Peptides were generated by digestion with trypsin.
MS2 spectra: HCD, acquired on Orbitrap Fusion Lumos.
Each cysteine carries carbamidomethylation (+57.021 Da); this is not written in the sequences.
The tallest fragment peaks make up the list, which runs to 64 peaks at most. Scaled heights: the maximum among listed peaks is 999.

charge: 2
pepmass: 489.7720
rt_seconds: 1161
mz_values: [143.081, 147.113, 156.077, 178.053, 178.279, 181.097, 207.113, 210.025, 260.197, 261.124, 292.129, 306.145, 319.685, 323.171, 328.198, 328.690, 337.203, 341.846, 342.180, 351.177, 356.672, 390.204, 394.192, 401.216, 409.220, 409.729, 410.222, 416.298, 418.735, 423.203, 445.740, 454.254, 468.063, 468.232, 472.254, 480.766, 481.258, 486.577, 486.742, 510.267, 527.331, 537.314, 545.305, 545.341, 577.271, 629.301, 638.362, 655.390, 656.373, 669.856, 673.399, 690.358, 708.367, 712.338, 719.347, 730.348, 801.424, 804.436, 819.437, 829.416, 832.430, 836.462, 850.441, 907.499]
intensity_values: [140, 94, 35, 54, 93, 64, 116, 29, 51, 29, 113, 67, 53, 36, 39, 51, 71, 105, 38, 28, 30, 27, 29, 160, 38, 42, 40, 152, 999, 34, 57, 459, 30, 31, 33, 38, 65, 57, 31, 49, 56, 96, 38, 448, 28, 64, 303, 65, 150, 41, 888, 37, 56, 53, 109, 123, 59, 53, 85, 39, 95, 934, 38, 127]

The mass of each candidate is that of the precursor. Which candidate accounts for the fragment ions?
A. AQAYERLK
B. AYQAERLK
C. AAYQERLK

Which one? C, AAYQERLK.

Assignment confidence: 99%
Peak assignments: 418.735 is y6++, 836.462 is y6+, 673.399 is y5+, 454.254 is y7++, 545.341 is y4+, 416.298 is y3+, 656.373 is y5-NH3+, 143.081 is b2+, 907.499 is y7+, 292.129 is int(YQ), 719.347 is b6+, 832.430 is b7+, 147.113 is y1+, 819.437 is y6-NH3+, 337.203 is y5++, 306.145 is b3+, 655.390 is y5-H2O+, 481.258 is precursor-NH3++, 445.740 is y7-NH3++, 527.331 is y4-H2O+, 804.436 is a7+, 328.690 is y5-NH3++, 260.197 is y2+, 409.729 is y6-H2O++, 410.222 is y6-NH3++, 328.198 is y5-H2O++, 480.766 is precursor-H2O++, 577.271 is int(YQER)